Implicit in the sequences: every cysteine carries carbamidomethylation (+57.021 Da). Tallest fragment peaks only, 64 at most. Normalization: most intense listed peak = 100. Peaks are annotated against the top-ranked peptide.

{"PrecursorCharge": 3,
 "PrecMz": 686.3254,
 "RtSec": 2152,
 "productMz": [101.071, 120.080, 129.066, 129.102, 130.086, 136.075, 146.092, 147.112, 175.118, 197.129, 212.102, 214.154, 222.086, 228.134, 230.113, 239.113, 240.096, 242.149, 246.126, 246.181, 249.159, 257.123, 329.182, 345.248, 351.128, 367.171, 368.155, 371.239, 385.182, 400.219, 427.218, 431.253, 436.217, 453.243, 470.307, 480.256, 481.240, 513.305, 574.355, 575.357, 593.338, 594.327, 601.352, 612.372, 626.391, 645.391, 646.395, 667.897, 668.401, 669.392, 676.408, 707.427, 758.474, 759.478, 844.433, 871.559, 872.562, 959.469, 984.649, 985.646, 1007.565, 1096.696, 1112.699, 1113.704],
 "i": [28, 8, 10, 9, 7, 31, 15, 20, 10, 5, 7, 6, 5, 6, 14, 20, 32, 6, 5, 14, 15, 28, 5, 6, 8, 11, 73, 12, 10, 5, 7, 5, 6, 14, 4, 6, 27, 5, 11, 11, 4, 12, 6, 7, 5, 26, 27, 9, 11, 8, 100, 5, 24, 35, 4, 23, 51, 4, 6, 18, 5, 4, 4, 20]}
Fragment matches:
| m/z | ion |
|---|---|
| 101.07 | immonium Q |
| 136.08 | immonium Y |
| 175.12 | y1+ |
| 212.10 | b2-H2O+ |
| 230.11 | b2+ |
| 329.18 | b3+ |
| 371.24 | y3+ |
| 470.31 | y4+ |
| 601.35 | y5+ |
| 844.43 | y8+ |
| 959.47 | y9+ |
Peptide matches:
#1 TQVTVEYYNDN[Deamidated]GAMVPVR	85%
PTMs: deamidation on N11
Calculated mass: 2055.9572 Da
Precursor error: -1.4 ppm
Share of listed intensity explained: 13%
Bonds covered: 8 of 17
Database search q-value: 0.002

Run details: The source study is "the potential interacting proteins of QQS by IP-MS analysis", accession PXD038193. Species sampled: Arabidopsis thaliana. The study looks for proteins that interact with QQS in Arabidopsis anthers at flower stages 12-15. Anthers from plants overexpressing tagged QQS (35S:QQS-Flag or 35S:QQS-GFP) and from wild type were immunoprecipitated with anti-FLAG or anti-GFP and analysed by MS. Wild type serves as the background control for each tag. Recorded for this sample: material: anthers; time: flower stage 12-15; genotype: QQS overexpression (35S:QQS-Flag); extract: anti-FLAG immunoprecipitation. Proteolysis was carried out with trypsin. Setup: LTQ, HCD.